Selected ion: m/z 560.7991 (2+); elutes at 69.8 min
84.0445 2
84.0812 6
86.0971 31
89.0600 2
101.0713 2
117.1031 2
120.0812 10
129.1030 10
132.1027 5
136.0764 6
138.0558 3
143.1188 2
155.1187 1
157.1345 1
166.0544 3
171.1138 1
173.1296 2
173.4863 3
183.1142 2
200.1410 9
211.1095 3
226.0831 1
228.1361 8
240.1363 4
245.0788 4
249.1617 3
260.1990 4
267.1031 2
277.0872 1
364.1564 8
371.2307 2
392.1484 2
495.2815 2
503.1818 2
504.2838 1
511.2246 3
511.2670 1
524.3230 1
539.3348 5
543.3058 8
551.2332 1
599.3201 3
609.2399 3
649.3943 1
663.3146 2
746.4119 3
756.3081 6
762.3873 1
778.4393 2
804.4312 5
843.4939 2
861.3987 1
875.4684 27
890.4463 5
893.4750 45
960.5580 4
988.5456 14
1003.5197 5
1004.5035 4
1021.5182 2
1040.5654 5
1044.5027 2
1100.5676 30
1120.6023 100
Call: VQDEFLEKL 0.98
PTMs: none | Chemical formula: C51H81N11O17 | Mass error: +2.2 ppm | Matched intensity: 61% | Backbone bonds with an ion: 6 of 8 | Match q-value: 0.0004 | Species: Homo sapiens | Measured neutral mass: 1119.584 Da
Peak identities: 1120.6023 prec | 893.4750 y7 | 86.0971 immonium L/I | 875.4684 y7-H2O | 120.0812 immonium F | 200.1410 a2 | 228.1361 b2 | 84.0812 immonium K-NH3 | 1003.5197 y8-H2O | 132.1027 y1 | 1004.5035 y8-NH3 | 260.1990 y2 | 211.1095 b2-NH3 | 1021.5182 y8 | 84.0445 immonium E-H2O | 392.1484 internal DEF | 778.4393 y6 | 101.0713 immonium Q | 371.2307 y3-H2O | 649.3943 y5 | 511.2670 y8^2 | 861.3987 b7

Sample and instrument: The sample analysed here came from Homo sapiens. Proteolytic digestion was not part of the sample preparation. Instrument = Orbitrap Fusion.